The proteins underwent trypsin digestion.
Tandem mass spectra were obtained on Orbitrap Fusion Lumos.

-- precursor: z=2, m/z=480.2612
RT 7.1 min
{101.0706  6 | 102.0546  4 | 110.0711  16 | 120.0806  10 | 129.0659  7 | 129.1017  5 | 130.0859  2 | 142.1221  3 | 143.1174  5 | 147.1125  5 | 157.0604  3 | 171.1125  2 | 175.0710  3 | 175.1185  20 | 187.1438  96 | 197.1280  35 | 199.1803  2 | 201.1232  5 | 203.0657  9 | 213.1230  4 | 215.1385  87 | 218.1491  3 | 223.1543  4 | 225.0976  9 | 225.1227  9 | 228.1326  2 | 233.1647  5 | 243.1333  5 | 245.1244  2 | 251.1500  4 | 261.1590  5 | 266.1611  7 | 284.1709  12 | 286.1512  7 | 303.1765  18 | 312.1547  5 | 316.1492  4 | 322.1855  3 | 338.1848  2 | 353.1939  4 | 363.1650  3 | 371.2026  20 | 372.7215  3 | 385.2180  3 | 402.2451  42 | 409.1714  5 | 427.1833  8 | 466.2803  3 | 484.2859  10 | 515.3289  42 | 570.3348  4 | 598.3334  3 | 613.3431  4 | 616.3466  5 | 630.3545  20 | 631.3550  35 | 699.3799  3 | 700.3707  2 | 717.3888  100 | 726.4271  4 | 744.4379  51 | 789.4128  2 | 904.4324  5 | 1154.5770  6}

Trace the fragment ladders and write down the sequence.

Precursor at m/z 480.2612 and 2+, hence neutral mass 958.508 Da.

y series, read from the C-terminus, starting from water plus a proton (19.018):
y1 175.1185: +156.1007 = R
y2 303.1765: +128.0580 = Q
y3 402.2451: +99.0686 = V
y4 515.3289: +113.0838 = L/I
y5 630.3545: +115.0256 = D
y6 717.3888: +87.0343 = S
The whole peptide (MH+) lies 242.13 above the last y ion, matching a gap consistent with E + L/I, or K + N

Combined: [242.13]SDLVQR. These steps give only the mass of each gap. Each L may be isoleucine.

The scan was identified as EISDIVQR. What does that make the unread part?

242.13: EI, 242.127 by calculation
Peptide mass: 958.508 Da (calculated).

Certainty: secure
Matched peaks: 175.1185 -> y1 +R | 303.1765 -> y2 +Q | 402.2451 -> y3 +V | 515.3289 -> y4 +I | 630.3545 -> y5 +D | 717.3888 -> y6 +S | 243.1333 -> b2 +EI | 286.1512 -> y2-17 | 385.2180 -> y3-17 | 699.3799 -> y6-18 | 225.1227 -> b2-18 | 312.1547 -> b3-18 | 427.1833 -> b4-18 | 102.0546 -> a1 | 215.1385 -> a2 | 175.0710 -> int(SD-28) | 201.1232 -> int(IS) | 203.0657 -> int(SD) | 228.1326 -> int(VQ) | 316.1492 -> int(ISD) | 101.0706 -> imm Q